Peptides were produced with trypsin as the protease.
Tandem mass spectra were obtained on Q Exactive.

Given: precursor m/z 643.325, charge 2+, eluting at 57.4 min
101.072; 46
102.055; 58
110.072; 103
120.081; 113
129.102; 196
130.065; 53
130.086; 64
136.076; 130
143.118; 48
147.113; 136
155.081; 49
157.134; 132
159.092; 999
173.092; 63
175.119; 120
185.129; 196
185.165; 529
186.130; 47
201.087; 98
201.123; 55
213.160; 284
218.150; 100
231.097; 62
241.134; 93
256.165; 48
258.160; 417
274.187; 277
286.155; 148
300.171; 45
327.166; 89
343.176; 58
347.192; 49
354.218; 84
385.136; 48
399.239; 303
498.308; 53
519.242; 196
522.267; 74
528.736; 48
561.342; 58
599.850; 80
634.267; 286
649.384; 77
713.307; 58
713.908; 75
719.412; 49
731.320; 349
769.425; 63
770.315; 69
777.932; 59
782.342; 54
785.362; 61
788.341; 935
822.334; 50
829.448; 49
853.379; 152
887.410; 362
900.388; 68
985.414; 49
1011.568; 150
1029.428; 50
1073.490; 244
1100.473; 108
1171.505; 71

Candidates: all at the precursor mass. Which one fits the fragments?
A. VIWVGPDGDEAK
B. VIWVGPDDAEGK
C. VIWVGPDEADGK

A, VIWVGPDGDEAK. Ion types: b and y; matched: 12 for A, 10 for B and 10 for C.

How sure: 0.99
Identified fragments:
159.092 Imm-W
788.341 y8
185.165 a2
258.160 int WV-CO
887.410 y9
731.320 y7
399.239 b3
634.267 y6
213.160 b2
1073.490 y10
129.102 y1-H2O
519.242 y5
286.155 int WV
147.113 y1
218.150 y2
201.087 int EA
130.086 y1-NH3
173.092 int EA-CO
343.176 int WVG
713.307 y7-H2O
102.055 Imm-E
201.123 y2-NH3
498.308 b4
155.081 int GP
347.192 y3
528.736 y10-NH3^2
385.136 int PDGD
300.171 int IW